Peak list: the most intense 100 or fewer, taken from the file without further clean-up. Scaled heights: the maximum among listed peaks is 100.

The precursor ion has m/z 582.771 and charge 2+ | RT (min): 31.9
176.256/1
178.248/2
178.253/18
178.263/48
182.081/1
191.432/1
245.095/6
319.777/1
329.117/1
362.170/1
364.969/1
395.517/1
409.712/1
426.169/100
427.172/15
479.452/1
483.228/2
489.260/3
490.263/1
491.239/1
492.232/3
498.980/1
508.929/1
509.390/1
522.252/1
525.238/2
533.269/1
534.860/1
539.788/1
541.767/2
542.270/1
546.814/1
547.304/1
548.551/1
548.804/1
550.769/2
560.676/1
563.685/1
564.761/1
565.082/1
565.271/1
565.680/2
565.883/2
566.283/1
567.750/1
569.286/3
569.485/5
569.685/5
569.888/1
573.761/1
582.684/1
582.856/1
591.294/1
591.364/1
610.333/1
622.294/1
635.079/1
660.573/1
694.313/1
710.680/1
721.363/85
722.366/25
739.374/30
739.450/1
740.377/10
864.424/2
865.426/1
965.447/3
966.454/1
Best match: EPRQEVPM(ox)Y
Match confidence: 0.90
Modified residues: oxidation on M8 | Formula: C50H77N13O17S | Calculated mass: 1163.5281 Da | Matched intensity: 72% | Bond coverage: 4 of 8 | Source protein: Constitutive coactivator of peroxisome proliferator-activated receptor gamma (FAM120B, Q96EK7)
What each peak is: 426.17 y3 | 721.36 b6-H2O | 739.37 b6 | 722.37 b6-H2O+i | 427.17 y3+i | 740.38 b6+i | 245.10 int PM(ox) | 492.23 b8^2 | 965.45 b8-H2O | 483.23 b8-H2O^2 | 550.77 prec-CH4SO^2 | 525.24 y4 | 362.17 y3-CH4SO | 610.33 int PRQEV | 966.45 b8-H2O+i | 329.12 y2 | 573.76 prec-H2O^2 | 622.29 b5-H2O | 409.71 b7-H2O^2 | 182.08 y1

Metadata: Organism of origin: Homo sapiens. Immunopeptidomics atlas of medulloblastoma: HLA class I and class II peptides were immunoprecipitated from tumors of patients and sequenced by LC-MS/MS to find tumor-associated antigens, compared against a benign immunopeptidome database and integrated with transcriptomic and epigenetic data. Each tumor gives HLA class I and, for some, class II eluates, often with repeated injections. Recorded for this sample: material: brain tumor tissue; clinical group: medulloblastoma; extract: HLA class I immunoprecipitation (W6/32). Note that the peptides were measured with no protease digestion. How were the spectra acquired? On Orbitrap Fusion Lumos, using CID.